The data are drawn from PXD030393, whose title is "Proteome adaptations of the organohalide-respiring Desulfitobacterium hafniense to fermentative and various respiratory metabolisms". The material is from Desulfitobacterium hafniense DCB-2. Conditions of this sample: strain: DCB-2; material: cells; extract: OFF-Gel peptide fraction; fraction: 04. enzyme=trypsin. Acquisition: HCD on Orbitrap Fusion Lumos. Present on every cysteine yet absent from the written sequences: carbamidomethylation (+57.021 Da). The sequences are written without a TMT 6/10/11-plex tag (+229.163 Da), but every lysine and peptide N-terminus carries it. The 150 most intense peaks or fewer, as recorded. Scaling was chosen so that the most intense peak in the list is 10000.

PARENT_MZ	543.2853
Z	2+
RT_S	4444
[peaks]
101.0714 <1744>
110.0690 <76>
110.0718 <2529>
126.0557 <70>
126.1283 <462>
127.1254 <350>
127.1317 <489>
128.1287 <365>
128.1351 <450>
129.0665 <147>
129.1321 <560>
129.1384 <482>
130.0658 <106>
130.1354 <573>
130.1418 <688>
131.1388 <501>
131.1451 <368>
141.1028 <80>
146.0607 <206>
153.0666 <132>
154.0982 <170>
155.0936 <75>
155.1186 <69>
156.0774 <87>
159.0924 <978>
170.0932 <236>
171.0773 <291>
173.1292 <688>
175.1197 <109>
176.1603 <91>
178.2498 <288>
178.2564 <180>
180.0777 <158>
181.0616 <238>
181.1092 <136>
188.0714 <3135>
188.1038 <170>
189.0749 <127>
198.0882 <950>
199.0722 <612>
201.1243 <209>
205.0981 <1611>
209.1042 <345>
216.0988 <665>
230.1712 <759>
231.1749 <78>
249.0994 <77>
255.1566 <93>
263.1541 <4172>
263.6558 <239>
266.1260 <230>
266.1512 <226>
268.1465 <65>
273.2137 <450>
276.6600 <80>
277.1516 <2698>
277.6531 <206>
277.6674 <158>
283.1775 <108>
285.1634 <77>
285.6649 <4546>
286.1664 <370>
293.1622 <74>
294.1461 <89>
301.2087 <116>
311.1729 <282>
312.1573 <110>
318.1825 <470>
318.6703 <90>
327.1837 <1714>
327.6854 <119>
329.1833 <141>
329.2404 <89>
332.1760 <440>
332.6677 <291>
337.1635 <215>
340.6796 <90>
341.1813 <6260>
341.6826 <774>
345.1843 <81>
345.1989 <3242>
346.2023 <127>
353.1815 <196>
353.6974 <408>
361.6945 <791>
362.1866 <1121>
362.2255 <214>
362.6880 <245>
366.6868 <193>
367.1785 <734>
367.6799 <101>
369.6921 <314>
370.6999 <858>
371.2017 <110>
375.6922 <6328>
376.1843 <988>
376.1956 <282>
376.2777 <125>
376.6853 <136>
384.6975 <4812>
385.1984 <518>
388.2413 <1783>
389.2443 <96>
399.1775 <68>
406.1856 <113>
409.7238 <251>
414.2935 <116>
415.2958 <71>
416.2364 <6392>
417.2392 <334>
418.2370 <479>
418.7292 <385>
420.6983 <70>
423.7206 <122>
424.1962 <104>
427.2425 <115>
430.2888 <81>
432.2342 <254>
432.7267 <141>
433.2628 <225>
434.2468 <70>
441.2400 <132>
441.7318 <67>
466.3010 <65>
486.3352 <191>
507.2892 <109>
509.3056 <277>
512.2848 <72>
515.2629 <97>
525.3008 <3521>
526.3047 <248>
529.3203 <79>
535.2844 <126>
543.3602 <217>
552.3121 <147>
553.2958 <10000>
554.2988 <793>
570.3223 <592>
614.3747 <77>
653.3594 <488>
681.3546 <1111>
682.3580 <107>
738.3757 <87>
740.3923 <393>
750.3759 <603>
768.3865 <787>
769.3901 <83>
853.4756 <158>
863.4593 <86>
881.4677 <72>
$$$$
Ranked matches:
1. DAHQSLW, probability 0.95
Modified residues: only the fixed ones; Calculated mass: 1084.5504 Da; Intensity explained: 70%; Organism: Desulfitobacterium hafniense; Order not fixed by the main ion series: none
Peak assignments:
- 205.0981: y1
- 318.1825: y2
- 345.1989: b1
- 416.2364: b2
- 553.2958: b3
- 681.3546: b4
- 341.1813: b4++
- 768.3865: b5
- 384.6975: b5++
- 881.4677: b6
- 441.2400: b6++
- 515.2629: y4-H2O
- 362.1866: y6-H2O++
- 535.2844: b3-H2O
- 332.1760: b4-H2O++
- 332.6677: b4-NH3++
- 750.3759: b5-H2O
- 375.6922: b5-H2O++
- 376.1843: b5-NH3++
- 863.4593: b6-H2O
- 432.2342: b6-H2O++
- 432.7267: b6-NH3++
- 388.2413: a2
- 525.3008: a3
- 653.3594: a4
- 740.3923: a5
- 853.4756: a6
- 173.1292: internal SL-CO
- 181.1092: internal AH-CO
- 188.1038: internal QS-CO
- 198.0882: internal QS-H2O
- 201.1243: internal SL
- 209.1042: internal AH
- 216.0988: internal QS
- 266.1260: internal HQ
- 311.1729: internal QSL-H2O
- 329.1833: internal QSL
- 337.1635: internal AHQ
- 424.1962: internal AHQS
- 101.0714: Imm-Q
- 110.0718: Imm-H
- 159.0924: Imm-W
- 230.1712: cleaved tag
- 126.1283: tag reporter
- 127.1254: tag reporter
- 127.1317: tag reporter
- 128.1287: tag reporter
- 128.1351: tag reporter
- 129.1321: tag reporter
- 129.1384: tag reporter
- 130.1354: tag reporter
- 130.1418: tag reporter
- 131.1388: tag reporter
- 131.1451: tag reporter
- 231.1749: cleaved tag 13C
- 341.6826: b4++ 13C
- 346.2023: b1 13C
- 362.6880: y6-H2O++ 13C
- 376.1956: b5-H2O++ 13C
- 376.6853: b5-NH3++ 13C
- 385.1984: b5++ 13C
- 389.2443: a2 13C
- 417.2392: b2 13C
- 526.3047: a3 13C
- 554.2988: b3 13C
- 682.3580: b4 13C
- 769.3901: b5 13C